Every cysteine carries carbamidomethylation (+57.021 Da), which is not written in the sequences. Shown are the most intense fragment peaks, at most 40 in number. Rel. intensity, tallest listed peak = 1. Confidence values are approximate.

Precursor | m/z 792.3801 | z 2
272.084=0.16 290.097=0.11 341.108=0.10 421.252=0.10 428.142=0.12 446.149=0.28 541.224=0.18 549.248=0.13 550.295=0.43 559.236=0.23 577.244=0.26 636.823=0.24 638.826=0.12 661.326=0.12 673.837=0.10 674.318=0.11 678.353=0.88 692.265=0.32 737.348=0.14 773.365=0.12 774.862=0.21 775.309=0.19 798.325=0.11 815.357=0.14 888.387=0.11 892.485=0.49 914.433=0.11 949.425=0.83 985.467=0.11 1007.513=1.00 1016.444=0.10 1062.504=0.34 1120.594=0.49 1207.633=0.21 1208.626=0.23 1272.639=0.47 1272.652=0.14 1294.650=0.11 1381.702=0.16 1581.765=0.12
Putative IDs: {"DSSSSLDTIQEFVR": "very strong, 99%"}
Formula: C66H106N18O27
Calculated mass: 1582.7475 Da
Intensity explained: 63%
Cleavages seen: 9 of 13
Measured neutral mass: 1582.746 Da
Order not shown by the fragments: D1-S2, T8-I9, F12-R14
Fragment annotation:
272.084=0.16 [b3-H2O] 290.097=0.11 [b3] 341.108=0.10 [?] 421.252=0.10 [y3] 428.142=0.12 [?] 446.149=0.28 [b5-H2O] 541.224=0.18 [?] 549.248=0.13 [a6] 550.295=0.43 [y4] 559.236=0.23 [b6-H2O] 577.244=0.26 [b6] 636.823=0.24 [?] 638.826=0.12 [y11-H2O^2] 661.326=0.12 [y5-NH3] 673.837=0.10 [?] 674.318=0.11 [?] 678.353=0.88 [y5] 692.265=0.32 [b7] 737.348=0.14 [?] 773.365=0.12 [?] 774.862=0.21 [?] 775.309=0.19 [b8-H2O] 798.325=0.11 [?] 815.357=0.14 [?] 888.387=0.11 [b9-H2O] 892.485=0.49 [y7] 914.433=0.11 [?] 949.425=0.83 [?] 985.467=0.11 [?] 1007.513=1.00 [y8] 1016.444=0.10 [b10-H2O] 1062.504=0.34 [?] 1120.594=0.49 [y9] 1207.633=0.21 [y10] 1208.626=0.23 [y10 isotope] 1272.639=0.47 [?] 1272.652=0.14 [?] 1294.650=0.11 [y11] 1381.702=0.16 [y12] 1581.765=0.12 [?]

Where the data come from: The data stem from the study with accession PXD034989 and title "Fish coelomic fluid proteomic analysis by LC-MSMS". Cleaved with trypsin. Instrument = timsTOF Pro.